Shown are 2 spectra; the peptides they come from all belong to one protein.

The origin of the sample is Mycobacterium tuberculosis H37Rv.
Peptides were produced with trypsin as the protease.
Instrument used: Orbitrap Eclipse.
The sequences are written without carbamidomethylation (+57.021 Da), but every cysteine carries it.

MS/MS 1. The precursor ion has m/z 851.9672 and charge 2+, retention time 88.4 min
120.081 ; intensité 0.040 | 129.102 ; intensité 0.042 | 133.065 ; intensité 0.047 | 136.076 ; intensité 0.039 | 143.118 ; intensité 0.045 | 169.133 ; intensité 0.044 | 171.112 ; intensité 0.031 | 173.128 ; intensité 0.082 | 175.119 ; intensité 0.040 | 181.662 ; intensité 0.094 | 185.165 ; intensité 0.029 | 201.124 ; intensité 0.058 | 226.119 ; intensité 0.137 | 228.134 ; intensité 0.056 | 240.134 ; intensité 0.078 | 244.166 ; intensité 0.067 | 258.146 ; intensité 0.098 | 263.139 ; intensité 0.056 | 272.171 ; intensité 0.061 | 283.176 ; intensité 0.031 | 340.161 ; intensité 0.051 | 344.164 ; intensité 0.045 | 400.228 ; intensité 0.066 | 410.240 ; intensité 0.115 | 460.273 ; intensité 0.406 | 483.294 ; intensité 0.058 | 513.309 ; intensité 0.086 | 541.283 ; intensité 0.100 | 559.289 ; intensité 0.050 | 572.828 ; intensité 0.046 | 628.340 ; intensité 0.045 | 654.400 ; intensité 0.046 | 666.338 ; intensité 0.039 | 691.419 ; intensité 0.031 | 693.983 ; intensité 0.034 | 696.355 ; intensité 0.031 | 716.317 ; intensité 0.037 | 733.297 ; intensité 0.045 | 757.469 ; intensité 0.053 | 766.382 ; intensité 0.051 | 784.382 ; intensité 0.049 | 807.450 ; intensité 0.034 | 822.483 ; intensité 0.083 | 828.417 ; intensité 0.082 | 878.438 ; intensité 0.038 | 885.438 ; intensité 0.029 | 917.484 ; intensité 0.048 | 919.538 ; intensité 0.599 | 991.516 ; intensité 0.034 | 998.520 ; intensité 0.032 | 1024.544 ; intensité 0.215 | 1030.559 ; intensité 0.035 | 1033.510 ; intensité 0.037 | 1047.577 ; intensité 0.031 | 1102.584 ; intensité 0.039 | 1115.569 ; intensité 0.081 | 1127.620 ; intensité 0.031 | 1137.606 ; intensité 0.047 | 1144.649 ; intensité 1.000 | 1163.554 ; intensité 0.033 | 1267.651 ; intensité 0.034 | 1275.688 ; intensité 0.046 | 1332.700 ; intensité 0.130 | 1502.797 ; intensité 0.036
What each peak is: 1144.649 = y11; 919.538 = y9; 460.273 = y9(2+); 226.119 = int(PQ); 1332.700 = y13; 410.240 = b5-H2O; 541.283 = b6-H2O; 258.146 = b3; 822.483 = y8; 173.128 = a2; 240.134 = b3-H2O; 272.171 = y2; 201.124 = b2; 228.134 = int(GLG); 766.382 = b8-H2O; 559.289 = b6; 572.828 = y11(2+); 654.400 = y6; 1275.688 = y12; 143.118 = int(GL-CO); 175.119 = y1; 1502.797 = y15; 1030.559 = y10-NH3; 1127.620 = y11-NH3; 171.112 = int(GL)
Interpretation: TVGLGMPQPPAPTLAPR
Estimated probability: 0.99
Not ruled out: nothing close
Probably co-isolated: AEDTSGATPQNPVM[+15.9949]LPVAEDIPAGR (3+, m/z 851.41): 400.228 = y4; 628.340 = y6; 733.297 = b8; 828.417 = y8; 1024.544 = y10

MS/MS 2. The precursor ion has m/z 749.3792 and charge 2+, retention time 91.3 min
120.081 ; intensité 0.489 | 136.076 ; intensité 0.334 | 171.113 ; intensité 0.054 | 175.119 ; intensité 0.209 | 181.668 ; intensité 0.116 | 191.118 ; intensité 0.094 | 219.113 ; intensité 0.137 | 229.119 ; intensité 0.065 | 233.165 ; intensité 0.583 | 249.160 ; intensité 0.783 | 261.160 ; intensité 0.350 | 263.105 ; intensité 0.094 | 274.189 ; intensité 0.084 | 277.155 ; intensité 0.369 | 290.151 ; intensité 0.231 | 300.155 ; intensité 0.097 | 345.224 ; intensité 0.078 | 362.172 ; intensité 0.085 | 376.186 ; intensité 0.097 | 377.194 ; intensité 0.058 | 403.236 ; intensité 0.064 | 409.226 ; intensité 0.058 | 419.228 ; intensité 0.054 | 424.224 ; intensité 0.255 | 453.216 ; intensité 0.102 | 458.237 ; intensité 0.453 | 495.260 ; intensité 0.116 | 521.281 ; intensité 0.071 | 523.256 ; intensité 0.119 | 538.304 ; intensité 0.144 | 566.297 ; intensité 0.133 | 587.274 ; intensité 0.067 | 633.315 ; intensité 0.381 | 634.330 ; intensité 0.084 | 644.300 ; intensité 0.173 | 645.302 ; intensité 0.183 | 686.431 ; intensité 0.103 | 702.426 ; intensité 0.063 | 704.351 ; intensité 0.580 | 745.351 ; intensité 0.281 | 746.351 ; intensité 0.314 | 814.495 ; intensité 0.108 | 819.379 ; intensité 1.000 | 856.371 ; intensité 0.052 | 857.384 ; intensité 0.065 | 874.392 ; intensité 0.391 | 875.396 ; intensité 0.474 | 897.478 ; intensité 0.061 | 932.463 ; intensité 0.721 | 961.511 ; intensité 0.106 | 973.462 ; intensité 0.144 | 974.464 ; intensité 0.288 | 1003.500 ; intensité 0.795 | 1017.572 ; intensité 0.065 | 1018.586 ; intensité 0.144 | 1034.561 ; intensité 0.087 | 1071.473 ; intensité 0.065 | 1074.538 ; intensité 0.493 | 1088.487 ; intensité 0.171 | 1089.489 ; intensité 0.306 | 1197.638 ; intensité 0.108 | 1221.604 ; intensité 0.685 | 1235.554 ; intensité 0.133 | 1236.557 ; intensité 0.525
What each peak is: 819.379 = y8; 1003.500 = y10; 249.160 = a2; 932.463 = y9; 1221.604 = y12; 704.351 = y7; 1074.538 = y11; 120.081 = F immonium; 633.315 = y6; 277.155 = b2; 136.076 = Y immonium; 424.224 = b3; 290.151 = int(FAA); 175.119 = y1; 538.304 = a5; 219.113 = int(FA); 566.297 = b5; 495.260 = b4; 300.155 = int(AID); 191.118 = int(FA-CO); 274.189 = y2; 345.224 = y3; 229.119 = int(ID); 403.236 = int(IFAA); 171.113 = int(AV)
Interpretation: YIFAAIDAGCAAVR
Estimated probability: 0.99
Not ruled out: nothing close
Probably co-isolated: FLFDVETGEPGER (2+, m/z 748.36): 261.160 = b2; 458.237 = y4; 523.256 = b4; 644.300 = y6; 745.351 = y7; 874.392 = y8; 973.462 = y9; 1088.487 = y10; 1235.554 = y11

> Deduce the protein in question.
4-hydroxy-3-methylbut-2-en-1-yl diphosphate synthase (flavodoxin) (ispG, P9WKG3).

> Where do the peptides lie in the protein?
TVGLGMPQPPAPTLAPR (2-18), YIFAAIDAGCAAVR (102-115).

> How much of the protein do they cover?
8% of the sequence (31 out of 387 residues).